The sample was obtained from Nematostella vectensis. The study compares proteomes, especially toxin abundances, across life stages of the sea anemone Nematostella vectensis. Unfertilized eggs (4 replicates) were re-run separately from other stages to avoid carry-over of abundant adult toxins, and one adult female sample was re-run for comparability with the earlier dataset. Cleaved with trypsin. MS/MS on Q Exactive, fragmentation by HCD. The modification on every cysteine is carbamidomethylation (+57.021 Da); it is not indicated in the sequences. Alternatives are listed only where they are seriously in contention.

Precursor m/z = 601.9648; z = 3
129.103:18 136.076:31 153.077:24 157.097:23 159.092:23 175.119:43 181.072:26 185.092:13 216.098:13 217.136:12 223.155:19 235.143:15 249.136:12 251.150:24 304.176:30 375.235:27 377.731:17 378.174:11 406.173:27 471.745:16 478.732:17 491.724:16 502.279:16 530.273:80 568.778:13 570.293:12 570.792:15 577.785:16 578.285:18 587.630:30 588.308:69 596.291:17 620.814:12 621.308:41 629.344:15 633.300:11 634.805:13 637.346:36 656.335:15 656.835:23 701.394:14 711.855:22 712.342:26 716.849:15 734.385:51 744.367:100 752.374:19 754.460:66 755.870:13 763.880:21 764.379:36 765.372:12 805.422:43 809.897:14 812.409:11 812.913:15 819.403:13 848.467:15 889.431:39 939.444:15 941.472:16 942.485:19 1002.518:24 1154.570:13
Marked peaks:
153.077  a1
175.119  y1
181.072  b1
375.235  y3
471.745  y8²⁺
491.724  b8-NH3²⁺
568.778  y10-H2O²⁺
577.785  y10²⁺
578.285  y10²⁺ M+1
596.291  prec-NH3³⁺
621.308  y5
633.300  b5-NH3
634.805  y11²⁺
734.385  y6
755.870  y13²⁺
805.422  y7
812.409  y14²⁺
812.913  y14²⁺ M+1
942.485  y8
1154.570  y10
Best candidate: [+43.0058]-HLEINPDHAIMDSLR
Match probability: 90%
PTMs: carbamylation on the N-terminus
Calculated monoisotopic mass: 1802.8734 Da
Error: -0.4 ppm
Share of listed intensity explained: 29%
Bond coverage: 10 of 14
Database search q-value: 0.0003
Organism: Nematostella vectensis
Stretches of unproven order: E3-I4, P6-D7, M11-D12, S13-L14